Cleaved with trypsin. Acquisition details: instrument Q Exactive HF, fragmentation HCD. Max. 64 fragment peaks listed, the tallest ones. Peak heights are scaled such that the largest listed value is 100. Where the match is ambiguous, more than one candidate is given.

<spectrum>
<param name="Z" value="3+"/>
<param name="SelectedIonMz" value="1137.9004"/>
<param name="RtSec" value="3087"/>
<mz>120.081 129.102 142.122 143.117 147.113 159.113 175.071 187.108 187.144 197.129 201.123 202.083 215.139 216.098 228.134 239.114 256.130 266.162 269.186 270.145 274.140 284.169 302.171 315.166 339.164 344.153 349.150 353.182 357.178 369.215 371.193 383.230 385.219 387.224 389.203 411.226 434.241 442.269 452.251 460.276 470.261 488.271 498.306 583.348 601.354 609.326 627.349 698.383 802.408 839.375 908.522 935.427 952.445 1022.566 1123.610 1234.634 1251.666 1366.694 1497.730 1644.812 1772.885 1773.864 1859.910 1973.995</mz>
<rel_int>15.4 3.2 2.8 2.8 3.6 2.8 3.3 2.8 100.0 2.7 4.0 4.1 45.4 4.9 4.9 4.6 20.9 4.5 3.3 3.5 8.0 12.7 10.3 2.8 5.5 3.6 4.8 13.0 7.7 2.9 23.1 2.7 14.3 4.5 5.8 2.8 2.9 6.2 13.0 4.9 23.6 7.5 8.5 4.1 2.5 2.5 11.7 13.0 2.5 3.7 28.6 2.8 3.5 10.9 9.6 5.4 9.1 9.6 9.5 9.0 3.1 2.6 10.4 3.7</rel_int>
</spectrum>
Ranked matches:
#1 TISSVINSFFGTNALSQFMDQTNPLAEITHK | 0.99
Precursor mass error: -0.7 ppm
Intensity explained: 85%
Backbone bonds with an ion: 20 of 30
Precursor neutral mass: 3410.679 Da
Assignments: imm(F) at 120.08, y1-H2O at 129.10, y1 at 147.11, internal SV-CO at 159.11, internal SS at 175.07, internal SV at 187.11, a2 at 187.14, b2-H2O at 197.13, internal IS at 201.12, internal NS at 202.08, b2 at 215.14, internal TN at 216.10, internal IN at 228.13, internal TH at 239.11, internal SSV-H2O at 256.13, y2-H2O at 266.16, internal SSV at 274.14, y2 at 284.17, b3 at 302.17, internal INS at 315.17, internal QTN at 344.15, internal NSF at 349.15, b4-H2O at 371.19, y3 at 385.22, internal ISSV at 387.22, b4 at 389.20, internal PLAE at 411.23, a5 at 460.28, b5-H2O at 470.26, b5 at 488.27, y4 at 498.31, b6-H2O at 583.35, b6 at 601.35, y5 at 627.35, y6 at 698.38, y8 at 908.52, y9 at 1022.57, y10 at 1123.61, y11-NH3 at 1234.63, y11 at 1251.67, y12 at 1366.69, y13 at 1497.73, y14 at 1644.81, y15 at 1772.89, y16 at 1859.91